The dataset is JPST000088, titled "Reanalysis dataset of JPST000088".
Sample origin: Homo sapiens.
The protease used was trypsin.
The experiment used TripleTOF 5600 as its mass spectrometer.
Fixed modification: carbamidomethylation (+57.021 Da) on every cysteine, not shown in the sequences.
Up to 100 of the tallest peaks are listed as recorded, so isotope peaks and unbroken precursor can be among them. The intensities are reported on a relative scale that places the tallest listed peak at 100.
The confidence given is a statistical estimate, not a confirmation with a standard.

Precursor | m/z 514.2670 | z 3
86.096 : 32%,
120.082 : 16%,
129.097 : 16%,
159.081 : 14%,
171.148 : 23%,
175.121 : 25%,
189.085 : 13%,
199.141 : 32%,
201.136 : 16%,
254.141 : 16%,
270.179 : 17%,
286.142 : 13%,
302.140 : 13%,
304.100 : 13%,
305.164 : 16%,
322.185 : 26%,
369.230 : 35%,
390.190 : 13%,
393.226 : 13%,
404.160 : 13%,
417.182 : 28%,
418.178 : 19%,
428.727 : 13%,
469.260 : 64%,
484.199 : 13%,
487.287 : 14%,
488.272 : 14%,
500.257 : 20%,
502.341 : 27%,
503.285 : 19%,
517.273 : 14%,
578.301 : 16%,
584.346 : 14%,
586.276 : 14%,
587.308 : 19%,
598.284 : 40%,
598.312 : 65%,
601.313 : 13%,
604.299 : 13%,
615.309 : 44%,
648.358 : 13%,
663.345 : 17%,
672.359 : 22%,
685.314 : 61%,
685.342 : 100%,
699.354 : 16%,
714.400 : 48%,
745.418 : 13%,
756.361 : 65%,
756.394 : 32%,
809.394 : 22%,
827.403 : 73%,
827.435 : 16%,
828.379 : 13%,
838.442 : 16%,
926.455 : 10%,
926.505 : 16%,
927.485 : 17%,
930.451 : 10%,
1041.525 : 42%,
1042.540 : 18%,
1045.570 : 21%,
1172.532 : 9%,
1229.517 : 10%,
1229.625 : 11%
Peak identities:
- y1, 175.12
- y2, 322.19
- y3, 469.26
- y4, 598.28
- y5, 685.34
- y6, 756.36
- y7, 827.40
- y8, 926.46
- y10, 1172.53
- b2, 199.14
- b6, 615.31
- b7, 714.40
- y2-NH3, 305.16
- y7-H2O, 809.39
- b9-H2O, 838.44
- a2, 171.15
- internal VIG, 270.18
- immonium L/I, 86.10
- immonium F, 120.08
Proposed sequence: VVIGMDVAASEFFR, probability 99%
PTMs: none
Monoisotopic mass: 1539.7755 Da
Error: +2.3 ppm
Matched intensity: 44%
Bonds covered: 10 of 13
Protein match: Alpha-enolase (ENO1, P06733)
Position in protein: 240-253
Measured neutral mass: 1539.779 Da